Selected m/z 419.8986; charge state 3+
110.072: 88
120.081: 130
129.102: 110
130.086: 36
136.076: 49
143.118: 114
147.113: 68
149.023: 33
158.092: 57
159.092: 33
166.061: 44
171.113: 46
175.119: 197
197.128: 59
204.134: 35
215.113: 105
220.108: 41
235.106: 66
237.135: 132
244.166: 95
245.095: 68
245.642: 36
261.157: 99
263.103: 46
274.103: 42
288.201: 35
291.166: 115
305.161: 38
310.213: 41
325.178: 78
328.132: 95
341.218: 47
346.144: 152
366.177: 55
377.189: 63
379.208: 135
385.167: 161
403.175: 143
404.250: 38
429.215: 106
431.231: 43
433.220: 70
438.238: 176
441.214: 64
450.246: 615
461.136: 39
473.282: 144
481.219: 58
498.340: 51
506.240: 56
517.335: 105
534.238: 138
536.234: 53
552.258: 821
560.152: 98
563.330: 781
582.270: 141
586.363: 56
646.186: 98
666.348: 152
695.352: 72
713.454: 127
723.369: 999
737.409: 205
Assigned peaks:
175.119	y1 +R
379.208	y3 +GF
450.246	y4 +A
563.330	y5 +I
237.135	b2 +VH
481.219	b4 +PM(ox)
582.270	b5 +T
695.352	b6 +I
158.092	y1-NH3
305.161	y2-NH3
433.220	y4-NH3
431.231	b8-H2O^2
328.132	internal PM(ox)T-H2O
346.144	internal PM(ox)T
110.072	Imm-H
120.081	Imm-F
Proposed peptide: VHPM(ox)TIIAGFR [99%]
Elemental formula: C57H92N16O14S
Theoretical neutral mass: 1256.6700 Da
Mass error: +3.2 ppm
Explained intensity: 34%
Cleavages seen: 7 of 10
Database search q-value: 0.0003
From protein: CCT-beta (PPAR00522_LOCUS9450, A0A7S0UYV1)
Protein positions: 121-131
Residues whose order the peaks leave open: V1-H2, P3-M4, G9-F10

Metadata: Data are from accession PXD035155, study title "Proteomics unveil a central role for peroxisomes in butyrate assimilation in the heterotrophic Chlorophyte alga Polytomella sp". Source organism: Polytomella sp. SAG 198.80. Experimental condition: strain: SAG 198.80; material: cells; medium: HBP medium with butyrate (1 gC/L); time: exponential growth phase. Protease for the digest: trypsin. Source instrument: Q Exactive HF.